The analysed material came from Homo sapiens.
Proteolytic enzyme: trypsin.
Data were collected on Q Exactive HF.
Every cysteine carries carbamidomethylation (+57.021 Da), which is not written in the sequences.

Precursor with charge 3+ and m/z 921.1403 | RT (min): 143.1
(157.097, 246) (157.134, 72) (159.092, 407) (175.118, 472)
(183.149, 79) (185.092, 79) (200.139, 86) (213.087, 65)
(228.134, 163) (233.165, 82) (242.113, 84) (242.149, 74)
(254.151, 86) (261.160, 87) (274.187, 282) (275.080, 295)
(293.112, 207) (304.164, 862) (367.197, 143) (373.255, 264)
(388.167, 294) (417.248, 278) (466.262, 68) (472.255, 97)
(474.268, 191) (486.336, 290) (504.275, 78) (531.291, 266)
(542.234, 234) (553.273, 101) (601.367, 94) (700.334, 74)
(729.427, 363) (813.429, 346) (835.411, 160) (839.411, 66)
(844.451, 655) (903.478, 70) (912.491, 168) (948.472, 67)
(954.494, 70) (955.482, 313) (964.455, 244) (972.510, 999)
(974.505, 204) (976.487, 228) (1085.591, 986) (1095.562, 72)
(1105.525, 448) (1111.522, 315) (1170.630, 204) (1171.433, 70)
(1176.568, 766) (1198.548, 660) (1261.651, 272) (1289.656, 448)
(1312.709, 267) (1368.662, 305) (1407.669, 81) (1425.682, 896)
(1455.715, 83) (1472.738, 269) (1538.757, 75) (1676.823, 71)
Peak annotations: 175.118 (y1) | 200.139 (NL-CO internal) | 228.134 (NL internal) | 242.149 (LQ internal) | 274.187 (y2) | 275.080 (CN internal) | 293.112 (YE internal) | 373.255 (y3) | 388.167 (ICN internal) | 472.255 (b4) | 486.336 (y4) | 553.273 (b9 2+) | 601.367 (y5) | 700.334 (b6) | 729.427 (y6) | 813.429 (b7) | 844.451 (y7) | 954.494 (y8-H2O) | 955.482 (y8-NH3) | 972.510 (y8) | 976.487 (b8) | 1085.591 (y9) | 1105.525 (b9) | 1176.568 (b10) | 1261.651 (a11) | 1289.656 (b11) | 1312.709 (y11) | 1455.715 (y12-NH3) | 1472.738 (y12) | 1676.823 (b14)
Likeliest peptide: SDLRPMLYEAICNLLQDQDLVVR
ID confidence: high, 99%
Mods: only the fixed ones
Theoretical neutral mass: 2760.3939 Da
Matched intensity: 57%
Bond coverage: 17 of 22
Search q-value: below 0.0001
Protein: Importin-11 (IPO11, Q9UI26)
Measured neutral mass: 2760.399 Da
Residues the ladder does not order: S1-R4, P5-M6, N13-L14